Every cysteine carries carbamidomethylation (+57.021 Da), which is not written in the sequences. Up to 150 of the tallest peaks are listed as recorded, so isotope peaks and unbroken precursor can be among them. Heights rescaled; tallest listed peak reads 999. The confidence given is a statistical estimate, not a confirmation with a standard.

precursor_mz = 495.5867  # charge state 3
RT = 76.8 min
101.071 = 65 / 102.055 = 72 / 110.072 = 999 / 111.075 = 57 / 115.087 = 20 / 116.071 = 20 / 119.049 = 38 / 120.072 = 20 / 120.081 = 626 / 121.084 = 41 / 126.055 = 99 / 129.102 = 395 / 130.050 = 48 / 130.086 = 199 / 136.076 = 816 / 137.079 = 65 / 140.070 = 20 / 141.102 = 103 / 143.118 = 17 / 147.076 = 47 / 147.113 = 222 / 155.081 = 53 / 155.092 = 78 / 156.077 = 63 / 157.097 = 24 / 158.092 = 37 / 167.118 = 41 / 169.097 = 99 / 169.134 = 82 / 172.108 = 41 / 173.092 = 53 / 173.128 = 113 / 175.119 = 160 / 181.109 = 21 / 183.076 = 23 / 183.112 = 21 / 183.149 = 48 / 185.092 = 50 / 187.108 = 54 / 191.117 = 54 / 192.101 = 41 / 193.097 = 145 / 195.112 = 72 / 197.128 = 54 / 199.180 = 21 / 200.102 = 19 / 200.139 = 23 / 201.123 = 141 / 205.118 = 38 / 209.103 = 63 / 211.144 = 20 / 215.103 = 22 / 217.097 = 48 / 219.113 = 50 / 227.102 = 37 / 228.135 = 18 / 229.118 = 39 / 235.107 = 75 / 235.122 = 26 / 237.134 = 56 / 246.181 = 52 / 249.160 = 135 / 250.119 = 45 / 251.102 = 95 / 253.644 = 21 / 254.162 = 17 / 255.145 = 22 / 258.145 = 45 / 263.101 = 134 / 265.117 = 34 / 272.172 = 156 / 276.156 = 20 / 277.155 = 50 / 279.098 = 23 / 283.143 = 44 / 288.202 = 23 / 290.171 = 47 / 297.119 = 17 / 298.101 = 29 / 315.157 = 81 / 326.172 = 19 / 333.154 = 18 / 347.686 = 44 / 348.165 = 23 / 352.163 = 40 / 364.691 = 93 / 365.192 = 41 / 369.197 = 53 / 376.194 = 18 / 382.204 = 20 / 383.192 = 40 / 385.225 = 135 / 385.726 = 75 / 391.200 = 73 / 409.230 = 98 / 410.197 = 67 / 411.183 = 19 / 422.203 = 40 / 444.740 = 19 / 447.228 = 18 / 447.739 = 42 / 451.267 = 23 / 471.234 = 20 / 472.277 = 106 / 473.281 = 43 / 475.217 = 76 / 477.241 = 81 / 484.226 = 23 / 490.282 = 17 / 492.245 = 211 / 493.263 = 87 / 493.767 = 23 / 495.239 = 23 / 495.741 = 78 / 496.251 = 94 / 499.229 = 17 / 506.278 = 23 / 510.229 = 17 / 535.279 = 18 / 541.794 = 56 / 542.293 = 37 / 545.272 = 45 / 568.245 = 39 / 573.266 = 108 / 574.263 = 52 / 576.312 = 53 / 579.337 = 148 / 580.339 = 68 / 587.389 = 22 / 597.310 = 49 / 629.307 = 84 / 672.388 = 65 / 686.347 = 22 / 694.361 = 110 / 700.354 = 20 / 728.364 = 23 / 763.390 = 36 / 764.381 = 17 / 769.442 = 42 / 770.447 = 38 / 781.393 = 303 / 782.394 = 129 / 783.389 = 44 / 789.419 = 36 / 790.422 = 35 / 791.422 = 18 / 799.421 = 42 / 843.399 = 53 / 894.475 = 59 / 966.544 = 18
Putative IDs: {"QADLYISDGLHPR": "99%"}
Modified residues: none; Molecular formula: C65H101N19O21; Theoretical neutral mass: 1483.7419 Da; Intensity explained: 35%; Bond coverage: 8 of 12; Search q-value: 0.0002; From protein: AAEL006946-PA (AaeL_AAEL006946, A0A1S4FF70); Order not shown by the fragments: Q1-A2, D3-Y5, G9-L10
Labelled peaks: y1 175.119 | y2 272.172 | y3 409.230 | y3^2 205.118 | y5 579.337 | y5^2 290.171 | y6 694.361 | y6^2 347.686 | y7 781.393 | y7^2 391.200 | y8 894.475 | y8^2 447.739 | b2 200.102 | y1-17 158.092 | y2-18 254.162 | y2-17 255.145 | y7-18 763.390 | b2-17 183.076 | b3-18 297.119 | b3-17 298.101 | b4-17 411.183 | b5-18 573.266 | b6-18 686.347 | a1 101.071 | a2 172.108 | H immonium 110.072 | Y immonium 136.076 | H immonium+i 111.075 | Y immonium+i 137.079 | y5+i 580.339 | y7+i 782.394

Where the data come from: The sample was prepared from Aedes aegypti aegypti. Recorded for this sample: material: eggshell from mature ovarian follicles; extract: 6 M guanidine hydrochloride extraction, gel band; time: 4 days after blood meal. Protein digestion was performed with trypsin. For these measurements the instrument was Q Exactive Plus.